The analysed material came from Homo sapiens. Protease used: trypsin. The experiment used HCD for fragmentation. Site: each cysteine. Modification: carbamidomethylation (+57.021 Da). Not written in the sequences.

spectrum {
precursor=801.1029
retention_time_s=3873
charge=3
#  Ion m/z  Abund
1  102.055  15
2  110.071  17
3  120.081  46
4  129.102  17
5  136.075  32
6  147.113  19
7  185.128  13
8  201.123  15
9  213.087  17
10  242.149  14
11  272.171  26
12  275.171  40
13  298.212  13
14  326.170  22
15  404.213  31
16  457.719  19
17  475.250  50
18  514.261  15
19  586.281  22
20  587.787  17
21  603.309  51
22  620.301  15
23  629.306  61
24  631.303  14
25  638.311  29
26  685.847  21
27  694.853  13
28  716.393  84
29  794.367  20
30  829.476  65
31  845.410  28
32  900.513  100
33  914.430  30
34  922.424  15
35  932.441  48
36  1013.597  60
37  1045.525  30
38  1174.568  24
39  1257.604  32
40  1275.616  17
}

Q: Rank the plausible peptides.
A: LDRQSSSASLETLLALLQAEGAK - confident

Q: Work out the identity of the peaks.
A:
ion	m/z
immonium E	102.055
y1-H2O	129.102
y1	147.113
internal LA	185.128
a2	201.123
internal LQ	242.149
y3	275.171
internal LLA	298.212
y4	404.213
b9-H2O(2+)	457.719
y5	475.250
b10-H2O(2+)	514.261
y6-NH3	586.281
b11(2+)	587.787
y6	603.309
b12-H2O(2+)	629.306
b12(2+)	638.311
b13-H2O(2+)	685.847
b13(2+)	694.853
y7	716.393
y8	829.476
b8	845.410
y9	900.513
b9-H2O	914.430
b9	932.441
y10	1013.597
b10	1045.525
b11	1174.568
b12-H2O	1257.604
b12	1275.616

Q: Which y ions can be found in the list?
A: y1, y3, y4, y5, y6, y7, y8, y9 and y10.